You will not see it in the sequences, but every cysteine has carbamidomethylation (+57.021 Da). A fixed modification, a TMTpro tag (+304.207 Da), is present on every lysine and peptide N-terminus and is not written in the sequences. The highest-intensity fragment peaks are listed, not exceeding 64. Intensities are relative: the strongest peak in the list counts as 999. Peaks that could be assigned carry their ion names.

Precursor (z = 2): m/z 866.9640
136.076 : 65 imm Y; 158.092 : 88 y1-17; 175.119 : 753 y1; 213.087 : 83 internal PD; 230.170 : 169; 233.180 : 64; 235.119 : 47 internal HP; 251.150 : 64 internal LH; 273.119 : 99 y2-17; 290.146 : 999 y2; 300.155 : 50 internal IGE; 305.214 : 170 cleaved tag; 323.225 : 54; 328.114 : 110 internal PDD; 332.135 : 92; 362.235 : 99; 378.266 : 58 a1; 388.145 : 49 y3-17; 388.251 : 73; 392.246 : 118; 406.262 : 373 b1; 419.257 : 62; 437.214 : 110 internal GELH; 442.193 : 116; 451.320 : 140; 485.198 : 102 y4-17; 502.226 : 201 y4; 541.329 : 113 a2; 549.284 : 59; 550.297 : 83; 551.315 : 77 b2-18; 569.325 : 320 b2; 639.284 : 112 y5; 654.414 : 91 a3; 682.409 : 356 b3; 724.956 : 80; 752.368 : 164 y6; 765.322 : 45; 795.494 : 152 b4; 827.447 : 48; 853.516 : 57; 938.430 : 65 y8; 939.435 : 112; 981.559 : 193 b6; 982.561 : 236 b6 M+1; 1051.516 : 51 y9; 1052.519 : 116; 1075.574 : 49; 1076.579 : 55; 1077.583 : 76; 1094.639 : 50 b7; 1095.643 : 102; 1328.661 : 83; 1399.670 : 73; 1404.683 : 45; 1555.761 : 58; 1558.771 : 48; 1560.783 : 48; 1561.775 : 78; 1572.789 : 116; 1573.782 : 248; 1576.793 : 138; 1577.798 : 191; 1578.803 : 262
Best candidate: TYIIGELHPDDR
Confidence: secure
Could also be: nothing close
Modified residues: only the fixed ones; Elemental formula: C71[13C]7H122N18[15N]2O24; Precursor neutral mass: 1731.913 Da

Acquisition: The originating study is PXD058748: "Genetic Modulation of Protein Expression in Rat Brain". Taxon: Rattus norvegicus. Recorded for this sample: material: whole brain. Digest: trypsin. The spectra come from Orbitrap Fusion, and fragmentation was by HCD.